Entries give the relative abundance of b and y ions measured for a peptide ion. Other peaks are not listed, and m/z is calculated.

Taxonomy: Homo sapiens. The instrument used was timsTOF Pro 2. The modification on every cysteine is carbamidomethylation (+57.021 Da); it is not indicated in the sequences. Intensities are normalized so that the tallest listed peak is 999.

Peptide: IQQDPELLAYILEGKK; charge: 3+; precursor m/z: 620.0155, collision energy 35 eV
517.816=999 <y9^2>
687.440=440 <y6>
574.358=427 <y10^2>
461.274=359 <y8^2>
808.948=350 <y14^2>
687.406=327 <y12^2>
824.415=318 <b7>
1008.536=318 <b9>
850.503=295 <y7>
461.272=291 <y4>
921.540=272 <y8>
1034.625=218 <y9>
711.331=204 <b6>
937.499=204 <b8>
574.356=118 <y5>
744.919=91 <y13^2>

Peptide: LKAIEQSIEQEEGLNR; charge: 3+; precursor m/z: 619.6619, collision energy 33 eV
588.310=999 <y5>
770.441=893 <b7>
717.353=739 <y6>
974.454=703 <y8>
385.724=668 <b7^2>
313.223=662 <b3>
459.267=650 <y4>
635.338=550 <b11^2>
402.246=420 <y3>
289.162=408 <y2>
683.409=396 <b6>
570.817=384 <b10^2>
423.209=355 <y7^2>
845.411=355 <y7>
1174.570=355 <y10>
1012.567=343 <b9>
555.350=266 <b5>
1140.626=266 <b10>
883.525=254 <b8>
1455.733=242 <b13>
808.400=195 <y14^2>
1269.668=195 <b11>
1087.538=189 <y9>

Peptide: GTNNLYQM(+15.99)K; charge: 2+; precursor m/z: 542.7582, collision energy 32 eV
926.440=999 <y7>
585.270=986 <y4>
422.207=947 <y3>
698.354=947 <y5>
791.368=779 <b7>
938.404=623 <b8>

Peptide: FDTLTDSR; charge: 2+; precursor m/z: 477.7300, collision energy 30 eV
807.384=999 <y7>
692.357=690 <y6>
262.151=657 <y2>
263.103=455 <b2>
591.310=455 <y5>
780.341=404 <b7>
478.226=370 <y4>
693.309=326 <b6>

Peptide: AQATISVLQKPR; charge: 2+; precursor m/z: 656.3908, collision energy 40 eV
528.325=999 <y4>
1041.641=869 <y9>
827.510=791 <y7>
485.272=739 <b5>
740.478=704 <y6>
940.594=643 <y8>
372.188=539 <b4>
572.304=426 <b6>
400.267=374 <y3>
1112.679=365 <y10>
271.140=356 <b3>
784.456=200 <b8>
641.409=156 <y5>

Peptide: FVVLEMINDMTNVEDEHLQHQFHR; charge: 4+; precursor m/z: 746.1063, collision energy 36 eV
895.422=999 <y14^2>
551.786=812 <y8^2>
1197.539=749 <y19^2>
1018.456=743 <y16^2>
1075.477=543 <y17^2>
459.297=506 <b4>
738.342=506 <y11^2>
588.339=475 <b5>
1231.608=468 <y9>
852.422=456 <y6>
724.364=450 <y5>
346.213=437 <b3>
960.942=387 <y15^2>
312.178=368 <y2>
616.308=362 <y9^2>
1262.061=325 <y20^2>
1061.534=300 <b9>
832.464=293 <b7>
673.821=275 <y10^2>
1132.019=262 <y18^2>
1192.574=262 <b10>
844.898=250 <y13^2>
1346.635=225 <y10>
1102.565=212 <y8>
719.380=187 <b6>
247.144=181 <b2>
1198.057=150 <b20^2>
787.877=137 <y12^2>
587.305=56 <y4>

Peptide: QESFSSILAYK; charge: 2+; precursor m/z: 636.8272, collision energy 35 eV
494.297=999 <y4>
781.445=788 <y7>
1015.546=746 <y9>
381.213=605 <y3>
694.413=591 <y6>
928.514=563 <y8>
607.381=436 <y5>
1144.589=436 <y10>